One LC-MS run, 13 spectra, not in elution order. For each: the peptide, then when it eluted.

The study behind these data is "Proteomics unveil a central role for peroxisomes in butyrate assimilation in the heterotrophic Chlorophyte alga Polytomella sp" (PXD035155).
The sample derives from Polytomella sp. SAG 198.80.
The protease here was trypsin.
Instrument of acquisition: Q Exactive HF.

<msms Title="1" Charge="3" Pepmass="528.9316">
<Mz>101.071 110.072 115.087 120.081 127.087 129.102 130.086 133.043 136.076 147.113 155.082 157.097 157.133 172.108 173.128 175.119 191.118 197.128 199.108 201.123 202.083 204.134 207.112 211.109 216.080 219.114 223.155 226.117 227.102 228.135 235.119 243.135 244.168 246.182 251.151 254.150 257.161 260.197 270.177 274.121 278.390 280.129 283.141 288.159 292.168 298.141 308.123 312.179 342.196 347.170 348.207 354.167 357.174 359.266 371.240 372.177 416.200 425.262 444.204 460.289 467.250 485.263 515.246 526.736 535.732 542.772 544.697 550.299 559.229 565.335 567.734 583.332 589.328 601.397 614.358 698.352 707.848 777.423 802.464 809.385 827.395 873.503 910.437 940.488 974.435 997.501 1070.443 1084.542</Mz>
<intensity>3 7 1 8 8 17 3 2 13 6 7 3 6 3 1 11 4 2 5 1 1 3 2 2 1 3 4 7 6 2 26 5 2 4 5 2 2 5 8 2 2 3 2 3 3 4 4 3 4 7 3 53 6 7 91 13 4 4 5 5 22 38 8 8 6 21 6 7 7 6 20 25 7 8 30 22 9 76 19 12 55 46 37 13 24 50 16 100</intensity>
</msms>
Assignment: GPQAFSGYYKDPVR
Certainty: near certain, 99%
Other candidates: none
Ion assignments: 175.119 [y(1)]; 371.240 [y(3)]; 614.358 [y(5)]; 777.423 [y(6)]; 940.488 [y(7)]; 997.501 [y(8)]; 1084.542 [y(9)]; 542.772 [y(9)^2+]; 155.082 [b(2)]; 283.141 [b(3)]; 257.161 [y(2)-NH3]; 127.087 [a(2)]; 308.123 [SGY internal]; 347.170 [QAF internal]; 101.071 [imm. Q]; 120.081 [imm. F]; 136.076 [imm. Y]
tR = 19.2 min

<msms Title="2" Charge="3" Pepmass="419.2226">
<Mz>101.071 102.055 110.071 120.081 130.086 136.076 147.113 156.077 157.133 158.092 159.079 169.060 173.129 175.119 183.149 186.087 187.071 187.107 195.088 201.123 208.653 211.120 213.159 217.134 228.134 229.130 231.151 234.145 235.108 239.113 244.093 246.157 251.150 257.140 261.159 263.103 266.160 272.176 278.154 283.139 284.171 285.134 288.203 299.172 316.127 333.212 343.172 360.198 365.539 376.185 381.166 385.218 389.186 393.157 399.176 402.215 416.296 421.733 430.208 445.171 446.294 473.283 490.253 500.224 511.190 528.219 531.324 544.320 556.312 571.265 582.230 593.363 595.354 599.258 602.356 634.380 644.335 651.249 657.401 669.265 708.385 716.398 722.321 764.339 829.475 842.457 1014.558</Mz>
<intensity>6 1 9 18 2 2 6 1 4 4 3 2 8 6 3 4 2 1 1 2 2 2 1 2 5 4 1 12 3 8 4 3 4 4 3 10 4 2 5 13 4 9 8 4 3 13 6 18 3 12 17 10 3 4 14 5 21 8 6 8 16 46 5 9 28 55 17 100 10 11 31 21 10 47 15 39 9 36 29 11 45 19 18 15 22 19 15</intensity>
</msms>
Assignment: HFNEALALNAR
Certainty: near certain, 99%
Other candidates: none
Ion assignments: 175.119 [y(1)]; 246.157 [y(2)]; 360.198 [y(3)]; 473.283 [y(4)]; 544.320 [y(5)]; 657.401 [y(6)]; 285.134 [b(2)]; 399.176 [b(3)]; 528.219 [b(4)]; 599.258 [b(5)]; 158.092 [y(1)-NH3]; 229.130 [y(2)-NH3]; 343.172 [y(3)-NH3]; 381.166 [b(3)-H2O]; 511.190 [b(4)-NH3]; 582.230 [b(5)-NH3]; 257.140 [a(2)]; 500.224 [a(4)]; 571.265 [a(5)]; 186.087 [NA internal]; 228.134 [LN internal]; 244.093 [NE internal]; 299.172 [ALN internal]; 102.055 [imm. E]; 110.071 [imm. H]; 120.081 [imm. F]
tR = 16.5 min

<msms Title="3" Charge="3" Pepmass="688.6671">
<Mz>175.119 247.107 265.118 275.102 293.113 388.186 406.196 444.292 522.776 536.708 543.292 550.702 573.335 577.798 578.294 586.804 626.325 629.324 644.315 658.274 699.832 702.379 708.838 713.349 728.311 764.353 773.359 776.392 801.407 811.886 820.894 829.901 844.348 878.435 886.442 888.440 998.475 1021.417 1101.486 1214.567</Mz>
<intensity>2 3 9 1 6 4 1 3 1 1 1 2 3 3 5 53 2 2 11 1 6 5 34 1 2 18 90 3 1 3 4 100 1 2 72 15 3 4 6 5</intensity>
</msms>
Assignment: EYLLEEDQRGEEEVVAR
Certainty: near certain, 99%
Other candidates: none
Ion assignments: 175.119 [y(1)]; 444.292 [y(4)]; 573.335 [y(5)]; 702.379 [y(6)]; 888.440 [y(8)]; 522.776 [y(9)^2+]; 586.804 [y(10)^2+]; 644.315 [y(11)^2+]; 708.838 [y(12)^2+]; 773.359 [y(13)^2+]; 829.901 [y(14)^2+]; 886.442 [y(15)^2+]; 293.113 [b(2)]; 406.196 [b(3)]; 577.798 [y(10)-H2O^2+]; 578.294 [y(10)-NH3^2+]; 699.832 [y(12)-H2O^2+]; 764.353 [y(13)-H2O^2+]; 820.894 [y(14)-H2O^2+]; 275.102 [b(2)-H2O]; 388.186 [b(3)-H2O]; 265.118 [a(2)]
tR = 22.9 min

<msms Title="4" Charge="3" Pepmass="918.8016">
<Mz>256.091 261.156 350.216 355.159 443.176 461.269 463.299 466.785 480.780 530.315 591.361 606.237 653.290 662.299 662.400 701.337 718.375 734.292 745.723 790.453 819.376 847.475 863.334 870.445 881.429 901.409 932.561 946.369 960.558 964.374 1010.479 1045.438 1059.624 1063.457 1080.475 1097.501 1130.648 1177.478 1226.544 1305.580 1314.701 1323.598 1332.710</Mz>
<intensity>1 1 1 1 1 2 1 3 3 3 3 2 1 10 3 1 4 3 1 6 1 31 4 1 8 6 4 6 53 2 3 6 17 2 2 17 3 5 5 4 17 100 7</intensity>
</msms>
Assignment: VIHLQAGAGIVADSVPESEYQETVNK
Certainty: near certain, 99%
Other candidates: none
Ion assignments: 261.156 [y(2)]; 461.269 [y(4)]; 718.375 [y(6)]; 881.429 [y(7)]; 1010.479 [y(8)]; 1097.501 [y(9)]; 1226.544 [y(10)]; 1323.598 [y(11)]; 662.299 [y(11)^2+]; 350.216 [b(3)]; 463.299 [b(4)]; 591.361 [b(5)]; 662.400 [b(6)]; 790.453 [b(8)]; 847.475 [b(9)]; 960.558 [b(10)]; 480.780 [b(10)^2+]; 1059.624 [b(11)]; 530.315 [b(11)^2+]; 1130.648 [b(12)]; 1332.710 [b(14)]; 701.337 [y(6)-NH3]; 1080.475 [y(9)-NH3]; 1305.580 [y(11)-H2O]; 653.290 [y(11)-H2O^2+]; 1314.701 [b(14)-H2O]; 932.561 [a(10)]; 443.176 [PESE internal]; 606.237 [PESEY internal]; 734.292 [PESEYQ internal]
tR = 32.2 min

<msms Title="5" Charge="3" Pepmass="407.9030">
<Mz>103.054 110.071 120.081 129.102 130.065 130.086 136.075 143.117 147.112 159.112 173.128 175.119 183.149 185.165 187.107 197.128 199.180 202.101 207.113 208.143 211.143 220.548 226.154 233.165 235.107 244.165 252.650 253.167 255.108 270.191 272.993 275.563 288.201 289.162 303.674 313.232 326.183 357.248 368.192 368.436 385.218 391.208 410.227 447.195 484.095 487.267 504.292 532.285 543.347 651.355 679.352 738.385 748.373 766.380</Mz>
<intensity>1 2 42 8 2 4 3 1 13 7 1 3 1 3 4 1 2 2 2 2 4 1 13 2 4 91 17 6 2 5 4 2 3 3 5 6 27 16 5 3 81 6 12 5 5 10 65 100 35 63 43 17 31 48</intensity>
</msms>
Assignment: LRDFFSVIPK
Certainty: near certain, 99%
Other candidates: none
Ion assignments: 147.112 [y(1)]; 244.165 [y(2)]; 357.248 [y(3)]; 543.347 [y(5)]; 270.191 [b(2)]; 385.218 [b(3)]; 532.285 [b(4)]; 679.352 [b(5)]; 766.380 [b(6)]; 129.102 [y(1)-H2O]; 130.086 [y(1)-NH3]; 226.154 [y(2)-H2O]; 253.167 [b(2)-NH3]; 368.192 [b(3)-NH3]; 748.373 [b(6)-H2O]; 504.292 [a(4)]; 651.355 [a(5)]; 738.385 [a(6)]; 159.112 [SV-CO internal]; 183.149 [IP-CO internal]; 187.107 [SV internal]; 207.113 [FS-CO internal]; 211.143 [IP internal]; 235.107 [FS internal]; 120.081 [imm. F]
tR = 37.0 min

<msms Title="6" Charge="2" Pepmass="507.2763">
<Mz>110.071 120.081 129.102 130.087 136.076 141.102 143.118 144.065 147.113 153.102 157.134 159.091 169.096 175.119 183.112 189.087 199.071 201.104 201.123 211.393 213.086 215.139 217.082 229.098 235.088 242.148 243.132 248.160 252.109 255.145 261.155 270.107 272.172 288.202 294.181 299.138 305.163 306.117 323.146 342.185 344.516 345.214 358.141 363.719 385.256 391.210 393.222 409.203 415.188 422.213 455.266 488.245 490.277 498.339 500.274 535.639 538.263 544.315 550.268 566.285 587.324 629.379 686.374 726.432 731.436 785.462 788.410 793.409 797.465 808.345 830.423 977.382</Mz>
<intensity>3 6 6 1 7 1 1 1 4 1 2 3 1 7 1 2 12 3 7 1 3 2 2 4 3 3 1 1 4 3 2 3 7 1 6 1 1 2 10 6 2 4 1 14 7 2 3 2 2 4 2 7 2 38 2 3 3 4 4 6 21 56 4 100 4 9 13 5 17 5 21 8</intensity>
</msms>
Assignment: DTAPMIIPR
Certainty: near certain, 99%
Other candidates: none
Ion assignments: 175.119 [y(1)]; 272.172 [y(2)]; 385.256 [y(3)]; 498.339 [y(4)]; 629.379 [y(5)]; 726.432 [y(6)]; 363.719 [y(6)^2+]; 797.465 [y(7)]; 217.082 [b(2)]; 255.145 [y(2)-NH3]; 199.071 [b(2)-H2O]; 270.107 [b(3)-H2O]; 189.087 [a(2)]; 141.102 [AP-CO internal]; 169.096 [AP internal]; 201.104 [PM-CO internal]; 229.098 [PM internal]; 342.185 [PMI internal]; 455.266 [PMII internal]
tR = 24.5 min

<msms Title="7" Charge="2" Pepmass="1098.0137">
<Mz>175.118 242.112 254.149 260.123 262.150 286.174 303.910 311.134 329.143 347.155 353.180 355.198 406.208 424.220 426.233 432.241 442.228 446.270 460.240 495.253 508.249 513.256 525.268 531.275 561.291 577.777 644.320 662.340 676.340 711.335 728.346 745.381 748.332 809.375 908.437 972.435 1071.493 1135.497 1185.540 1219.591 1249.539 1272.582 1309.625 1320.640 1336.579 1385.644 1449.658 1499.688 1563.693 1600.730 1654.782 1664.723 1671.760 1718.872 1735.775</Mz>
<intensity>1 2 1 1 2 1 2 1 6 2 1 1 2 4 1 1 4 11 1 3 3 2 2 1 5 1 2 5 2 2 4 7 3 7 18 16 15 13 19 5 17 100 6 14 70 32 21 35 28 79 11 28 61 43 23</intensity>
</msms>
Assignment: STASLATNISNYYM(+15.99)TDAISR
Certainty: near certain, 99%
Other candidates: none
Ion assignments: 175.118 [y(1)]; 262.150 [y(2)]; 446.270 [y(4)]; 561.291 [y(5)]; 662.340 [y(6)]; 809.375 [y(7)]; 972.435 [y(8)]; 1135.497 [y(9)]; 1249.539 [y(10)]; 1336.579 [y(11)]; 1449.658 [y(12)]; 1563.693 [y(13)]; 1664.723 [y(14)]; 1735.775 [y(15)]; 260.123 [b(3)]; 347.155 [b(4)]; 460.240 [b(5)]; 531.275 [b(6)]; 644.320 [y(6)-H2O]; 745.381 [y(7)-CH4SO]; 908.437 [y(8)-CH4SO]; 1185.540 [y(10)-CH4SO]; 1272.582 [y(11)-CH4SO]; 242.112 [b(3)-H2O]; 329.143 [b(4)-H2O]; 442.228 [b(5)-H2O]; 513.256 [b(6)-H2O]; 728.346 [b(8)-H2O]; 432.241 [a(5)]; 286.174 [LAT internal]
tR = 35.5 min

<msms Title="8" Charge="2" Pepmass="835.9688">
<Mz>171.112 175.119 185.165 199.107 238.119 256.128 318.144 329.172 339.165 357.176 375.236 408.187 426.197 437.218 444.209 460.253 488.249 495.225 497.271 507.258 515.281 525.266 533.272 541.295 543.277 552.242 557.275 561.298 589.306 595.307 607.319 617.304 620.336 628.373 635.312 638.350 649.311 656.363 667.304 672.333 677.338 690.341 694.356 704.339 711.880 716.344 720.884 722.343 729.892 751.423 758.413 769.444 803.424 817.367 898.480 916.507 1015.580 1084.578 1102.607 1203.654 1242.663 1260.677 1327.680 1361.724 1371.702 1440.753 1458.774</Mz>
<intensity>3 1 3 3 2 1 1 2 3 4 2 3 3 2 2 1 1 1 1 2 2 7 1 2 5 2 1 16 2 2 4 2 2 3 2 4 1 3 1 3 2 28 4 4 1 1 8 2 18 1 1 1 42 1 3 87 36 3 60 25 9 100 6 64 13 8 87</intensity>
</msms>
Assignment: LVPTGTSVLIEGELSR
Certainty: near certain, 99%
Other candidates: none
Ion assignments: 175.119 [y(1)]; 375.236 [y(3)]; 561.298 [y(5)]; 690.341 [y(6)]; 803.424 [y(7)]; 916.507 [y(8)]; 1015.580 [y(9)]; 1102.607 [y(10)]; 1203.654 [y(11)]; 1260.677 [y(12)]; 1361.724 [y(13)]; 1458.774 [y(14)]; 729.892 [y(14)^2+]; 656.363 [b(7)]; 672.333 [y(6)-H2O]; 1242.663 [y(12)-H2O]; 720.884 [y(14)-H2O^2+]; 638.350 [b(7)-H2O]; 185.165 [a(2)]; 171.112 [PT-CO internal]; 199.107 [PT internal]; 238.119 [PTG-H2O internal]; 256.128 [PTG internal]; 357.176 [PTGT internal]; 444.209 [PTGTS internal]; 543.277 [PTGTSV internal]
tR = 38.3 min

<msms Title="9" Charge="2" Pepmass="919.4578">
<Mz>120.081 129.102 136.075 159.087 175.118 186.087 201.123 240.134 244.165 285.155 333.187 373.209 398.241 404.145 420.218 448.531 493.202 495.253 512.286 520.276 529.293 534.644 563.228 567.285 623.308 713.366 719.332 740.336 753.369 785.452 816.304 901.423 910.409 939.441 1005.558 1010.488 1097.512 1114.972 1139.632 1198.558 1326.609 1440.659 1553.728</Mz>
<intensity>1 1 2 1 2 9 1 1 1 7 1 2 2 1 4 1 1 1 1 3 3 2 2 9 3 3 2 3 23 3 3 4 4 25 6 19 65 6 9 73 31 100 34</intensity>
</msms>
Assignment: GQVLNQTSAWWFSASR
Certainty: very likely, 90%
Other candidates: none
Ion assignments: 175.118 [y(1)]; 333.187 [y(3)]; 420.218 [y(4)]; 567.285 [y(5)]; 753.369 [y(6)]; 939.441 [y(7)]; 1010.488 [y(8)]; 1097.512 [y(9)]; 1198.558 [y(10)]; 1326.609 [y(11)]; 1440.659 [y(12)]; 1553.728 [y(13)]; 186.087 [b(2)]; 285.155 [b(3)]; 398.241 [b(4)]; 512.286 [b(5)]; 495.253 [b(5)-NH3]; 623.308 [b(6)-NH3]; 120.081 [imm. F]
tR = 44.6 min

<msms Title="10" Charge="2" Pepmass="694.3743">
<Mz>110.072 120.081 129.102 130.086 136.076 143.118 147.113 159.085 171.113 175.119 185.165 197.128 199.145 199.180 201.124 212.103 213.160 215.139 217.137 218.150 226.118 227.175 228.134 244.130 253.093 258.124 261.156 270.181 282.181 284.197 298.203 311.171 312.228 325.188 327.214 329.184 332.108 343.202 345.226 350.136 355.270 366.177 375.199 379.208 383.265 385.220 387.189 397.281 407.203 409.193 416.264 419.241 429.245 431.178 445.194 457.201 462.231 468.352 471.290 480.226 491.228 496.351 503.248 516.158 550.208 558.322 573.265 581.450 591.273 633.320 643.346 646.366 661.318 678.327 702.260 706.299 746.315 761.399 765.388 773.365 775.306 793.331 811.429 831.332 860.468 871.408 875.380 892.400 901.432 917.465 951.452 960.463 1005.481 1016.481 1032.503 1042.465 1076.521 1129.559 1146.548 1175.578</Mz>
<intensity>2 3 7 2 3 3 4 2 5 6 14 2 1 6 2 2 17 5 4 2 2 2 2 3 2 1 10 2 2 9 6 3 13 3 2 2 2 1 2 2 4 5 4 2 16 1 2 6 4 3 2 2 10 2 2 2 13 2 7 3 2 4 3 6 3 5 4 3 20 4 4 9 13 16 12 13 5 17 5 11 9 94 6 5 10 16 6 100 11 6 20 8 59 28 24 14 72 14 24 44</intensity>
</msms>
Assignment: LVVALVSDESNNK
Certainty: near certain, 99%
Other candidates: none
Ion assignments: 147.113 [y(1)]; 261.156 [y(2)]; 375.199 [y(3)]; 462.231 [y(4)]; 591.273 [y(5)]; 706.299 [y(6)]; 793.331 [y(7)]; 892.400 [y(8)]; 1005.481 [y(9)]; 503.248 [y(9)^2+]; 1076.521 [y(10)]; 1175.578 [y(11)]; 213.160 [b(2)]; 312.228 [b(3)]; 383.265 [b(4)]; 496.351 [b(5)]; 129.102 [y(1)-H2O]; 130.086 [y(1)-NH3]; 244.130 [y(2)-NH3]; 573.265 [y(5)-H2O]; 875.380 [y(8)-NH3]; 185.165 [a(2)]; 355.270 [a(4)]; 468.352 [a(5)]; 143.118 [VA-CO internal]; 171.113 [VA internal]; 199.145 [VV internal]; 270.181 [VVA internal]; 284.197 [VAL internal]; 332.108 [SDE internal]; 431.178 [VSDE internal]
tR = 24.3 min

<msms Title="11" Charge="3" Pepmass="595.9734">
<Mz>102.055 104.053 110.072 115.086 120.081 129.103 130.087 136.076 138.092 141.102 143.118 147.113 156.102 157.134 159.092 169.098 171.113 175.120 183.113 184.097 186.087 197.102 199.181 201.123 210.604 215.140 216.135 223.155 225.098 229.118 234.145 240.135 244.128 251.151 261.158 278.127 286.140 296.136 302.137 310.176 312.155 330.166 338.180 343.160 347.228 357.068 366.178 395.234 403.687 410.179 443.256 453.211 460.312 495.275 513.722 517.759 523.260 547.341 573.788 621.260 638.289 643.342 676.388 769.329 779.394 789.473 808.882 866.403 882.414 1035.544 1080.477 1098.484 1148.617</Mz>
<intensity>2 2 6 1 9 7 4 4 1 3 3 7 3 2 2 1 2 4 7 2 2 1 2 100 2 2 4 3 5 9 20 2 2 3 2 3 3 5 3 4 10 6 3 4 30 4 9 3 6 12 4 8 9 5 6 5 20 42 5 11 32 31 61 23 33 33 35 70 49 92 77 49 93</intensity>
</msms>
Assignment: DLNASHLDMLESILSK
Certainty: near certain, 99%
Other candidates: none
Ion assignments: 147.113 [y(1)]; 234.145 [y(2)]; 347.228 [y(3)]; 460.312 [y(4)]; 547.341 [y(5)]; 676.388 [y(6)]; 789.473 [y(7)]; 395.234 [y(7)^2+]; 1035.544 [y(9)]; 1148.617 [y(10)]; 643.342 [y(11)^2+]; 779.394 [y(14)^2+]; 229.118 [b(2)]; 343.160 [b(3)]; 638.289 [b(6)]; 866.403 [b(8)]; 129.103 [y(1)-H2O]; 130.087 [y(1)-NH3]; 216.135 [y(2)-H2O]; 621.260 [b(6)-NH3]; 201.123 [a(2)]; 186.087 [NA internal]; 197.102 [SH-CO internal]; 223.155 [HL-CO internal]; 225.098 [SH internal]; 251.151 [HL internal]; 278.127 [ASH-H2O internal]; 296.136 [ASH internal]; 312.155 [LES-H2O internal]; 330.166 [LES internal]; 338.180 [SHL internal]; 366.178 [HLD internal]; 410.179 [NASH internal]; 453.211 [SHLD internal]; 102.055 [imm. E]; 104.053 [imm. M]; 110.072 [imm. H]
tR = 51.0 min

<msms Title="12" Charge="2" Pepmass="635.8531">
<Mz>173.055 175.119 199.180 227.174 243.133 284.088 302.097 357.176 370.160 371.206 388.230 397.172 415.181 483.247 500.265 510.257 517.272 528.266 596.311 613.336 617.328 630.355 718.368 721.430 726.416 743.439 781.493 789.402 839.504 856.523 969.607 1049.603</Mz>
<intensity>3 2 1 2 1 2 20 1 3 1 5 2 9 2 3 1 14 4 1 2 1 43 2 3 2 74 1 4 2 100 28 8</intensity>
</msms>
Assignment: DGEILLLENVR
Certainty: near certain, 99%
Other candidates: none
Ion assignments: 175.119 [y(1)]; 388.230 [y(3)]; 517.272 [y(4)]; 630.355 [y(5)]; 743.439 [y(6)]; 856.523 [y(7)]; 969.607 [y(8)]; 173.055 [b(2)]; 302.097 [b(3)]; 415.181 [b(4)]; 528.266 [b(5)]; 371.206 [y(3)-NH3]; 726.416 [y(6)-NH3]; 839.504 [y(7)-NH3]; 284.088 [b(3)-H2O]; 397.172 [b(4)-H2O]; 510.257 [b(5)-H2O]; 199.180 [IL-CO internal]; 227.174 [IL internal]; 243.133 [EI internal]; 357.176 [LEN internal]
tR = 42.2 min

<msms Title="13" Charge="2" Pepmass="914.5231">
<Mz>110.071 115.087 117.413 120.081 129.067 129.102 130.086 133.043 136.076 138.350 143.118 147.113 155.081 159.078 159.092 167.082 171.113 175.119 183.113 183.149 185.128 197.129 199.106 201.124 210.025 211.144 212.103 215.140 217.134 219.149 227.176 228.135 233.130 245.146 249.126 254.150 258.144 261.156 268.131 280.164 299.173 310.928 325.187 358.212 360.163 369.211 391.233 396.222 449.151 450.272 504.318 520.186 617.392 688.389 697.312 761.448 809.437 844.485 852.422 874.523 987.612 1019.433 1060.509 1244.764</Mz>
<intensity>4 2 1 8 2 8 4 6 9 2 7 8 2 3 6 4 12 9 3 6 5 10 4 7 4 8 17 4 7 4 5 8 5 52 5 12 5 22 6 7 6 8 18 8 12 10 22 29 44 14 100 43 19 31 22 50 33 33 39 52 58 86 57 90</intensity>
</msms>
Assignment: GLGC(+57.02)PVGSILLGSLPFIK
Certainty: near certain, 98%
Other candidates: none
Ion assignments: 147.113 [y(1)]; 504.318 [y(4)]; 1244.764 [y(12)]; 171.113 [b(2)]; 228.135 [b(3)]; 129.102 [y(1)-H2O]; 130.086 [y(1)-NH3]; 143.118 [a(2)]; 254.150 [PVG internal]; 258.144 [GSI internal]; 358.212 [LPF internal]; 120.081 [imm. F]; 133.043 [imm. C(cam)]
tR = 64.7 min